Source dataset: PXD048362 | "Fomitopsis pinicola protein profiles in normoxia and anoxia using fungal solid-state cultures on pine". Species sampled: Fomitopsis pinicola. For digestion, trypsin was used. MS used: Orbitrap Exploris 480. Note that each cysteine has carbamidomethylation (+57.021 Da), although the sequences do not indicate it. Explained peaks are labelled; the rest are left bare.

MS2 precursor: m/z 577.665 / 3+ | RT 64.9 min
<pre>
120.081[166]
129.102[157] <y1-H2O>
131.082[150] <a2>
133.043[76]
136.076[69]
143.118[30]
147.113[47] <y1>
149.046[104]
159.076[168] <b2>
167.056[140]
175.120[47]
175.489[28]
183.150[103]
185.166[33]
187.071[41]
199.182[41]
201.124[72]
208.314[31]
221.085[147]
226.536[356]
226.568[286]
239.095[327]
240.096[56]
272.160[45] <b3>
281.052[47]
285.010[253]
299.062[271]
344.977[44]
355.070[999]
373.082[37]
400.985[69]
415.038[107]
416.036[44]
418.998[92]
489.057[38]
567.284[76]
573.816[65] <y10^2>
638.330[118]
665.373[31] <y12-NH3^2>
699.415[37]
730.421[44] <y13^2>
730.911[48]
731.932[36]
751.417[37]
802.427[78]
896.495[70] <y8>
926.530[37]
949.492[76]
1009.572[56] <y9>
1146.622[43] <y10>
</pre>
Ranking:
1) SALLSIHLAEVEHALK (prob. 0.90)
Formula: C78H131N21O23 | Theoretical neutral mass: 1729.9727 Da | Cleavages seen: 6 of 15 | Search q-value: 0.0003 | Precursor neutral mass: 1729.973 Da